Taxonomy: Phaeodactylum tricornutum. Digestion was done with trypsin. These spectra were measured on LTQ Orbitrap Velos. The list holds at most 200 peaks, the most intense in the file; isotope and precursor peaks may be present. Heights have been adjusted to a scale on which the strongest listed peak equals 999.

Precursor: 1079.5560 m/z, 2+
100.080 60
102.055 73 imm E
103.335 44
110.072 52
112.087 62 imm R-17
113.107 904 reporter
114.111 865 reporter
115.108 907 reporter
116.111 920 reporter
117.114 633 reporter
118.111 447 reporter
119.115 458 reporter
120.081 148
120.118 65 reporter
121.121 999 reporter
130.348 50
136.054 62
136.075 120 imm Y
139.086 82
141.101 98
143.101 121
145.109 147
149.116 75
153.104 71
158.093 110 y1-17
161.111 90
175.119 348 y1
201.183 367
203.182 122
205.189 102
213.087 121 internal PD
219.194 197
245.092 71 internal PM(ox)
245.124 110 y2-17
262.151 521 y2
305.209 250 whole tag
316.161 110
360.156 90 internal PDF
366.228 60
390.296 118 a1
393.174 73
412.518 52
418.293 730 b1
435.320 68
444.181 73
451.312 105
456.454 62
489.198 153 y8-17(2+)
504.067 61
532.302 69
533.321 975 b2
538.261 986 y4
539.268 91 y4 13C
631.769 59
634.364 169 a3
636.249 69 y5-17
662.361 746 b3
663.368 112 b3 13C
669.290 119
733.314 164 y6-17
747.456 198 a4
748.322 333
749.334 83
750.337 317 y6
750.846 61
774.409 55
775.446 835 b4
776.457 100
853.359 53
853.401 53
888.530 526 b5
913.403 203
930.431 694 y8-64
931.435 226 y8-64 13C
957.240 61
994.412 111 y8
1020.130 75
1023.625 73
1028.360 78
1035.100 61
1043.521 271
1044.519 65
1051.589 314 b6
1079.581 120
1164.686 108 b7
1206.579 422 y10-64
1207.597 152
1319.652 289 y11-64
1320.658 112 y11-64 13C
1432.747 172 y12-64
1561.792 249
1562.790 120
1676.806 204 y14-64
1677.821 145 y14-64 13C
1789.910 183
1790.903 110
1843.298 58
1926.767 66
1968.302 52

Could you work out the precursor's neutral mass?
Taking the proton mass 1.00728 off the m/z and then multiplying by 2 gives 2157.097 Da.

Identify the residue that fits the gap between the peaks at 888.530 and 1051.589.
The interval measures 163.059 and matches tyrosine (Y), residue mass 163.063.

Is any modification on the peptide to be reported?
Yes. On the peptide: an iTRAQ 8-plex tag on the N-terminus, deamidation on Q3 and oxidation on M9.

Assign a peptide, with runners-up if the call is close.
(itraq8)-LDQ(deam)LIYIPM(ox)PDFESR
Match confidence: 0.90
Alternatives: (itraq8)-LDQ(deam)LIYIP(ox)MPDFESR, probability 0.05

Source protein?
Cell division cycle protein 48 (hCdc48, B5Y3R0), residues 636 to 650.